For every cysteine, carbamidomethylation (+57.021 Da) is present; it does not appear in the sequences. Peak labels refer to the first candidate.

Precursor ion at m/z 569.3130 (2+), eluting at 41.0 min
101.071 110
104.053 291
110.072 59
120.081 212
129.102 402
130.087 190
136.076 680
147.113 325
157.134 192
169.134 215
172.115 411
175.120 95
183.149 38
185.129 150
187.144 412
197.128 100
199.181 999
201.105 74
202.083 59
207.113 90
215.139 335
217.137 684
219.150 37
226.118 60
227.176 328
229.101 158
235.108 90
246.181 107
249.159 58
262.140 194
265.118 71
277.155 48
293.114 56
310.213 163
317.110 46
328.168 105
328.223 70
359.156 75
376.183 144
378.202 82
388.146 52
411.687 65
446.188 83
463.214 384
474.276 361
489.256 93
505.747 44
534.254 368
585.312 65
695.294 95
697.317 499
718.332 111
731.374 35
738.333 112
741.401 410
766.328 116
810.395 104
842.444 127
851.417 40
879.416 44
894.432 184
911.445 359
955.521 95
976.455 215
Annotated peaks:
y1	147.113
y2	262.140
y3	376.183
y4	463.214
y5	534.254
y6	697.317
y7	810.395
y8	911.445
b2	227.176
b3	328.223
y1-H2O	129.102
y1-NH3	130.087
y3-NH3	359.156
y4-NH3	446.188
b3-H2O	310.213
a2	199.181
internal IT-CO	187.144
internal IT-H2O	197.128
internal SN	202.083
internal YA-CO	207.113
internal IT	215.139
internal YA	235.108
internal LY-CO	249.159
internal LY	277.155
internal SND	317.110
internal TLY	378.202
internal ASND	388.146
imm Y	136.076
ID: IITLYASNDK (confidence 99%)
Modifications: none; Chemical formula: C51H84N12O17; Precursor mass error: +3.3 ppm; Explained intensity: 56%; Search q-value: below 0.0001; Protein: Efflux ABC transporter, permease protein (FUT82_12185, A0A0B7GX42); Protein positions: 168-177; Stretches of unproven order: none

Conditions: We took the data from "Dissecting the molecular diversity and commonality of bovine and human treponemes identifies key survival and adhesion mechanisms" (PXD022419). Digestion was done with trypsin. Instrument of acquisition: Q Exactive.